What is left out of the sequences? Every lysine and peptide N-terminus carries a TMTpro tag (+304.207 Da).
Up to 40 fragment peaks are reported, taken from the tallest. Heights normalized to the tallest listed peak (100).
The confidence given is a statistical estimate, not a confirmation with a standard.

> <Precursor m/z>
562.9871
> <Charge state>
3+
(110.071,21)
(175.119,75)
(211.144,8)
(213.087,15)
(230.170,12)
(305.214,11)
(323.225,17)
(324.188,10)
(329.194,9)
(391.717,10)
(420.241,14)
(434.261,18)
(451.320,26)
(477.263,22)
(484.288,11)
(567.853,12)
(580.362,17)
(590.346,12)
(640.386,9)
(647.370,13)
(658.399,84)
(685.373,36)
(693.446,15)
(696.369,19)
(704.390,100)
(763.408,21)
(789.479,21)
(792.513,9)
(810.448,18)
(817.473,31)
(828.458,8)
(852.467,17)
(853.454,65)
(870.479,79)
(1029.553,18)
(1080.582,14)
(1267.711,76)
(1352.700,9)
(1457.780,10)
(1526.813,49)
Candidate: DGLGGLPDIVRDR
Confidence: 99%
Mods: only the fixed ones
Elemental formula: C66[13C]7H124N20[15N]2O23
Monoisotopic mass: 1685.9385 Da
Backbone bonds with an ion: 8 of 12
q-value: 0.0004
Neutral mass: 1685.939 Da
Order not shown by the fragments: P7-D8, I9-D12
What each peak is: 175.12: y1 | 658.40: y5 | 870.48: y7 | 1267.71: y12 | 420.24: b1 | 477.26: b2 | 590.35: b3 | 647.37: b4 | 704.39: b5 | 817.47: b6 | 1029.55: b8 | 640.39: y5-H2O | 852.47: y7-H2O | 853.45: y7-NH3 | 1080.58: y10-NH3 | 789.48: a6 | 211.14: internal LP | 213.09: internal PD | 484.29: internal DIVR | 696.37: internal PDIVRD | 305.21: cleaved tag

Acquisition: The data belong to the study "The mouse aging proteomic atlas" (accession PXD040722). Sample: Mus musculus. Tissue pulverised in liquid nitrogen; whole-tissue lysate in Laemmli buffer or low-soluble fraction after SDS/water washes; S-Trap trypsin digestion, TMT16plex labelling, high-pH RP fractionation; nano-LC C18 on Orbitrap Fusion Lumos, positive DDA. Conditions of this sample: strain: C57BL/6J; genotype: wild type; mixed in run: ages 6, 15, 24 and 30 months. The protease here was trypsin. The peptides were measured on Orbitrap Fusion Lumos.